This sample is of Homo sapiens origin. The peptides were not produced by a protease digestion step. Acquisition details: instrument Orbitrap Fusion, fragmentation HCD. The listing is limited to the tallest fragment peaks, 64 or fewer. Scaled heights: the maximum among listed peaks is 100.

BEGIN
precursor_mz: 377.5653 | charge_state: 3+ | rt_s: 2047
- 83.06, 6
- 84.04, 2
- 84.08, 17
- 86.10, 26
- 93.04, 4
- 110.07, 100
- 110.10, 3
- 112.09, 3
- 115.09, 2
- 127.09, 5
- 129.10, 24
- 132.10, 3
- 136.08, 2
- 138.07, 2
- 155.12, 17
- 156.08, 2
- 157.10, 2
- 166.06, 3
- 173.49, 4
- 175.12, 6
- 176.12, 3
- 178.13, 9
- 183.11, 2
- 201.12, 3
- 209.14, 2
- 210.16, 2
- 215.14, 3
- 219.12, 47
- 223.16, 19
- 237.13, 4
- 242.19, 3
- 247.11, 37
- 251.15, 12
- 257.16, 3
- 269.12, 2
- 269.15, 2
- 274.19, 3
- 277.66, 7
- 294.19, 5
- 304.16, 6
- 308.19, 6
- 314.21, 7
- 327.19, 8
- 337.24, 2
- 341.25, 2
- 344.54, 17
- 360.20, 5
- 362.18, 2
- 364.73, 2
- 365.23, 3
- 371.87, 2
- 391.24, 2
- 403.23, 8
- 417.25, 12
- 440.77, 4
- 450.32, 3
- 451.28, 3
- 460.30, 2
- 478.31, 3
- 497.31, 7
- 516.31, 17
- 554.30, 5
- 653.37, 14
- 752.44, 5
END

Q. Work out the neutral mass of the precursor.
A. Mass (neutral) 1129.674 Da, computed as (m/z − 1.00728) × 3.

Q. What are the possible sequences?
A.
1. HLKVHIERV (very high)

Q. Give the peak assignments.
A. 84.04 E-H2O immonium, 84.08 K-NH3 immonium, 86.10 L/I immonium, 110.07 H immonium, 112.09 R-NH3 immonium, 209.14 int(VH-CO), 223.16 a2, 237.13 int(VH), 242.19 int(LK), 251.15 b2, 257.16 y2-NH3, 274.19 y2, 308.19 b5++, 327.19 y5++, 341.25 int(LKV), 364.73 b6++, 365.23 int(KVH), 403.23 y3, 440.77 y7++, 450.32 a4, 460.30 b4-H2O, 478.31 b4, 497.31 y8++, 516.31 y4, 653.37 y5, 752.44 y6

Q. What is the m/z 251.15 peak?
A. m/z 251.15, ion b2, the first 2 residues (HL), charge 1+.

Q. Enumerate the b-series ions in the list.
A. b2, b4, b5 and b6.

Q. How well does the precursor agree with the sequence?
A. Calculation gives m/z 377.5646, hence an error of +1.8 ppm.